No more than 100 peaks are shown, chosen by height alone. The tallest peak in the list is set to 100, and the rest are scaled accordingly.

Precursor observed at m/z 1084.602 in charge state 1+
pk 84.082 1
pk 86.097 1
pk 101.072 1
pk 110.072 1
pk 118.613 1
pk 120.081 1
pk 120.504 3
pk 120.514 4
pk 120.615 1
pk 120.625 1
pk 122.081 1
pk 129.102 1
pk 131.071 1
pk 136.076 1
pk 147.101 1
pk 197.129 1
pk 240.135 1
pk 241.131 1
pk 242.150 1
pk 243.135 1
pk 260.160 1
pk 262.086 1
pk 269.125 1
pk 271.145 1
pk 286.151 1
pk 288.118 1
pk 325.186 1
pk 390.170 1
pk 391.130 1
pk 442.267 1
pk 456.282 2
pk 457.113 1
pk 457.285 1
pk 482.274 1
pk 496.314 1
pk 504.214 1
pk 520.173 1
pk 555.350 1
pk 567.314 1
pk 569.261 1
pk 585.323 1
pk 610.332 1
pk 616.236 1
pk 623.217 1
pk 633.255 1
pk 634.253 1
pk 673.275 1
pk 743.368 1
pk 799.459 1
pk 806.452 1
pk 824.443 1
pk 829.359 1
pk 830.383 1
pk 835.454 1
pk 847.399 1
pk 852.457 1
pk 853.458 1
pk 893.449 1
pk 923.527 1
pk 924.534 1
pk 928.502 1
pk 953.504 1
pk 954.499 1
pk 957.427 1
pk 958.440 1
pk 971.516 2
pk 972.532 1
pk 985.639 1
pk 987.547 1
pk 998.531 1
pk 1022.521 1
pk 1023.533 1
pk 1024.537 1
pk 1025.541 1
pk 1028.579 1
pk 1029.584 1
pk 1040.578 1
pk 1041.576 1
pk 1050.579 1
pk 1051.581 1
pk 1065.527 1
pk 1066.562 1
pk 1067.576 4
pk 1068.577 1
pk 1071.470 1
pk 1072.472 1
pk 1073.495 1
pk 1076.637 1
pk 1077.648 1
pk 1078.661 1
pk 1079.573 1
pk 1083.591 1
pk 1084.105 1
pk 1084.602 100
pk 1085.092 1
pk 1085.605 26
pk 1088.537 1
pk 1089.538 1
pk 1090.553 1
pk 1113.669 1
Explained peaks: y7 (799.459); y8 +E (928.502); b2 +RE (286.151); b4 +PV (482.274); b5 +Q (610.332); b7 +LE (852.457); b8 +T (953.504); y5-H2O (585.323); prec-NH3 (1067.576); prec (1084.602); imm(L/I) (86.097); imm(Q) (101.072); b7 isotope (853.458); prec-NH3 isotope (1068.577); prec isotope (1085.605)
Peptide call: REPVQLETL [confident]
Chemical formula: C47H81N13O16; Monoisotopic mass: 1083.5924 Da; Matched intensity: 79%; Backbone bonds with an ion: 6 of 8; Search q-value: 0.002; Organism: Homo sapiens

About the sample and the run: Source organism: Homo sapiens. Conditions of this sample: strain: HMy2.C1R transfected with HLA-B*40:02; material: B lymphoblastoid cells; extract: HLA class I-bound peptides (W6/32 immunoaffinity, acid elution). No enzymatic digestion preceded the measurement of these peptides. Run on Q Exactive, fragmented with HCD.